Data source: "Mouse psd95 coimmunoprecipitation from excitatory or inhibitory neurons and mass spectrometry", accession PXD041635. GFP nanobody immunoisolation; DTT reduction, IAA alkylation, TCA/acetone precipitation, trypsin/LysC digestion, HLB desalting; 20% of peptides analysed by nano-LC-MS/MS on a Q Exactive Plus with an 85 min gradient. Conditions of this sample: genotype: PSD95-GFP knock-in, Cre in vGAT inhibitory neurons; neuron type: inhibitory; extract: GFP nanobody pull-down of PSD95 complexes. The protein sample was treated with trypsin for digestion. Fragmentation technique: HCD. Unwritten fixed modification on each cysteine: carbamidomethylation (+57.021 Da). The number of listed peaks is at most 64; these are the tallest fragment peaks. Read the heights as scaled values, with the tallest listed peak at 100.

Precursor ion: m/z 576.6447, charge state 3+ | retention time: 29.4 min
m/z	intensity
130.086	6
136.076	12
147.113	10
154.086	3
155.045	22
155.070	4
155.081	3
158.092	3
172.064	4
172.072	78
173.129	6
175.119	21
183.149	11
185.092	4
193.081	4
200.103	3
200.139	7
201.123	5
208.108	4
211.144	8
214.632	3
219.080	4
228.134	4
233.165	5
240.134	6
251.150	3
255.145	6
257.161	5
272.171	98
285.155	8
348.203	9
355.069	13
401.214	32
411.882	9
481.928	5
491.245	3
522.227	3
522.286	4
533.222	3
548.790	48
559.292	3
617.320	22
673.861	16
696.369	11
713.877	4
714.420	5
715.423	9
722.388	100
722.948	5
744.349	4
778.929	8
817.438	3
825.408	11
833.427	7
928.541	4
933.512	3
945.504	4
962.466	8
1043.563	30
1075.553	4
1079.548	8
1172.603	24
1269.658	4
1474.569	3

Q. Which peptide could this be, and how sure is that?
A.
- GNLPLHPVRVEDEPR | almost certain, 99%

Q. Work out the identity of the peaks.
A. b2-NH3 155.045 | y1-NH3 158.092 | b2 172.072 | y1 175.119 | int LP-CO 183.149 | int NL-CO 200.139 | int LP 211.144 | int NL 228.134 | int LH 251.150 | y2-NH3 255.145 | a3 257.161 | y2 272.171 | b3 285.155 | int PLH 348.203 | y3 401.214 | y12 3+ 481.928 | y9 2+ 548.790 | y10 2+ 617.320 | y11 2+ 673.861 | int PVRVED 696.369 | y12-NH3 2+ 713.877 | y12 2+ 722.388 | y6 744.349 | y13 2+ 778.929 | y9-NH3 1079.548